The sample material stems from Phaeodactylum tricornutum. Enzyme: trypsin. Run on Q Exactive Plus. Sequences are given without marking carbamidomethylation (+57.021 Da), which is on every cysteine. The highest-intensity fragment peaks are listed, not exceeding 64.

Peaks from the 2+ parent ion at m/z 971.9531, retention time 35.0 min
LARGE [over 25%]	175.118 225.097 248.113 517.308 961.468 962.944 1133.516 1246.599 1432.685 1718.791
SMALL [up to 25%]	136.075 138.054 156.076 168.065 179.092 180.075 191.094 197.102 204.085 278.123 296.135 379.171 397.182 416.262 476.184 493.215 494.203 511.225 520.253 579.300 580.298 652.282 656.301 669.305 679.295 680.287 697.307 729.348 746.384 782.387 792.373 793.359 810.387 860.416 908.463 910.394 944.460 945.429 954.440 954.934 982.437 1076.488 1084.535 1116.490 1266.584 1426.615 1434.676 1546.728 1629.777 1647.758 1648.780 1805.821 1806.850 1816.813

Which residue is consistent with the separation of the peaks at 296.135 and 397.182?
The gap equals 101.047 and corresponds to threonine (T), which has a residue mass of 101.048.

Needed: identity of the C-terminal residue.
R (arginine).

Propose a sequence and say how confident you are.
HSATNWLGDTNNDTLQR
Est. probability: 99%

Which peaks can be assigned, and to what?
y1 = 175.118 | a2 = 197.102 | b2 = 225.097 | b3-18 = 278.123 | b3 = 296.135 | b4-18 = 379.171 | b4 = 397.182 | y3 = 416.262 | b5-18 = 493.215 | b5-17 = 494.203 | b5 = 511.225 | y4 = 517.308 | b12^2 = 656.301 | a6 = 669.305 | b6-18 = 679.295 | b6-17 = 680.287 | b6 = 697.307 | y6-17 = 729.348 | y6 = 746.384 | b7-18 = 792.373 | b7-17 = 793.359 | b7 = 810.387 | y7 = 860.416 | y8-17 = 944.460 | a9 = 954.440 | y8 = 961.468 | parent-18^2 = 962.944 | b9 = 982.437 | y9 = 1076.488 | y10-17 = 1116.490 | y10 = 1133.516 | y11 = 1246.599 | b13 = 1426.615 | y12 = 1432.685 | y13 = 1546.728 | y14-18 = 1629.777 | y14 = 1647.758 | y15 = 1718.791 | y16 = 1805.821

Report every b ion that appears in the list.
b2, b3, b4, b5, b6, b7, b9, b12 and b13.

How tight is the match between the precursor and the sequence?
Calc. m/z 971.9537, error -0.7 ppm.